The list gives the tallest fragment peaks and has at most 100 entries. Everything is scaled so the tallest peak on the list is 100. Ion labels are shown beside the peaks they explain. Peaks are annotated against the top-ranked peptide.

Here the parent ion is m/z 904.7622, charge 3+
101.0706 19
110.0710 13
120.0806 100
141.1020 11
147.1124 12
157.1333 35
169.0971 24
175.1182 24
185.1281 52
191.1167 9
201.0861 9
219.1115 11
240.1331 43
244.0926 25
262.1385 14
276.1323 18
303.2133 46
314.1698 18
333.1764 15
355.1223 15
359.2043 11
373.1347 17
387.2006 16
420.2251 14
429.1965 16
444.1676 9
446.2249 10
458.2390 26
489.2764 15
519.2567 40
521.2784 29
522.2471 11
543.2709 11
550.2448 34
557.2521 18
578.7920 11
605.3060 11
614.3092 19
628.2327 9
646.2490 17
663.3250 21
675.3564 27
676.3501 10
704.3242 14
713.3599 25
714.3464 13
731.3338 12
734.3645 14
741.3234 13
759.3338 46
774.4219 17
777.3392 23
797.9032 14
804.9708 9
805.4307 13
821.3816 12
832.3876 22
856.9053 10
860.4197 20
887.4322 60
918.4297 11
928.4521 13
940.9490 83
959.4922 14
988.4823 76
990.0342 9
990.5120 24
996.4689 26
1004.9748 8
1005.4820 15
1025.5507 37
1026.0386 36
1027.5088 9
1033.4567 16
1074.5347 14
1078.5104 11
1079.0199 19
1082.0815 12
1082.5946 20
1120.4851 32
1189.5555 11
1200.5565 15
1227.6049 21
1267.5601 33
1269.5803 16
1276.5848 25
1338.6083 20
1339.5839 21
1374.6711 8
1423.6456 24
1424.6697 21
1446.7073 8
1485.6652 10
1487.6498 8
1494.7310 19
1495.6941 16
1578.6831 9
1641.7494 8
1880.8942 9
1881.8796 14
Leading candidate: no reliable match
Neutral mass: 2711.265 Da

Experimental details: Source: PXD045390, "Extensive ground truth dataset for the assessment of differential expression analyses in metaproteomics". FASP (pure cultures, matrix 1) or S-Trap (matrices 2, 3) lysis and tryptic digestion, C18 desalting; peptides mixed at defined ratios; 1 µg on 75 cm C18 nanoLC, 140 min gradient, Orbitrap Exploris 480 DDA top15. Digest: trypsin. For these measurements the instrument was Orbitrap Exploris 480 and fragmentation was done by HCD.